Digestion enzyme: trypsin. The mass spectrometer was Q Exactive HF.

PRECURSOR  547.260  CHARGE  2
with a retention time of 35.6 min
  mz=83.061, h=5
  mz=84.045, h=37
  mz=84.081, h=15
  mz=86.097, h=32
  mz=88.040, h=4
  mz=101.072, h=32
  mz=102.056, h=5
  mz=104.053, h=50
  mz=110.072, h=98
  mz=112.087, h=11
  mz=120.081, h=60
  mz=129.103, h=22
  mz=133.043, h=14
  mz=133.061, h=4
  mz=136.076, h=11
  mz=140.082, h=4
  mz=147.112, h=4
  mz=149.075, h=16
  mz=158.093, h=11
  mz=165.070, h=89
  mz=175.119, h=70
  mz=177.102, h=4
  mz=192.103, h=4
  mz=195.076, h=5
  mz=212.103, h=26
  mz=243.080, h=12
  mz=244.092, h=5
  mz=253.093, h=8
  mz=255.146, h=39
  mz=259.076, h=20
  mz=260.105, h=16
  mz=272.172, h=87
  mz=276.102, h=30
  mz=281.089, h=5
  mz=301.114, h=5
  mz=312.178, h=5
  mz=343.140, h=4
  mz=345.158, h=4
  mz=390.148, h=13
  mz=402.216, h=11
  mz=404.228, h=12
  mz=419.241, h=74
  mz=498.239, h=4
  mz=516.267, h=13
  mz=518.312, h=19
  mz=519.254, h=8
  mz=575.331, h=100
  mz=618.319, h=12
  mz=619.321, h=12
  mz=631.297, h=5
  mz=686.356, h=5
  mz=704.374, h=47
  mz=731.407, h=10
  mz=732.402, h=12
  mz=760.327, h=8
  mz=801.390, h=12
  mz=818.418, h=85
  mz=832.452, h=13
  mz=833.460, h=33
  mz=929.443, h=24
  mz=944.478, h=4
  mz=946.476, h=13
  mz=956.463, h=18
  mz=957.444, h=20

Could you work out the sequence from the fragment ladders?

The precursor m/z of 547.260 at charge 2+ translates to a neutral mass of 1092.505 Da.

y series, C-terminal end first, starting from the mass of water plus a proton (19.018):
y1 175.119: +156.101 = R
y2 272.172: +97.053 = P
y3 419.241: +147.069 = F
y4 518.312: +99.071 = V
y5 575.331: +57.019 = G
y6 704.374: +129.043 = E
y7 818.418: +114.044 = N
y8 946.476: +128.058 = Q
Between the last y ion and the whole peptide (MH+): 147.04 = M(+15.99)

Start at 1.007 (a proton) and follow the b series from the N-terminus:
b2 276.102: +275.095 = a gap that fits M(+15.99) + Q (order open)
b3 390.148: +114.046 = N

The assignment is M[+15.9949]QNEGVFPR, and calculation gives its mass as 1092.502 Da.

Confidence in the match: confident, 99%
Fragment matches: 175.119 = y1, 272.172 = y2, 419.241 = y3, 518.312 = y4, 575.331 = y5, 704.374 = y6, 818.418 = y7, 946.476 = y8, 276.102 = b2, 390.148 = b3, 158.093 = y1-NH3, 255.146 = y2-NH3, 402.216 = y3-NH3, 801.390 = y7-NH3, 929.443 = y8-NH3, 212.103 = b2-CH4SO, 259.076 = b2-NH3, 244.092 = int(NE), 301.114 = int(NEG), 84.045 = immonium E-H2O, 101.072 = immonium Q, 102.056 = immonium E, 104.053 = immonium M, 112.087 = immonium R-NH3, 120.081 = immonium F
Probable second peptide in the scan: MQTLVDQTR [z=2] - 260.105 = b2, 404.228 = y3, 519.254 = y4, 618.319 = y5, 731.407 = y6, 832.452 = y7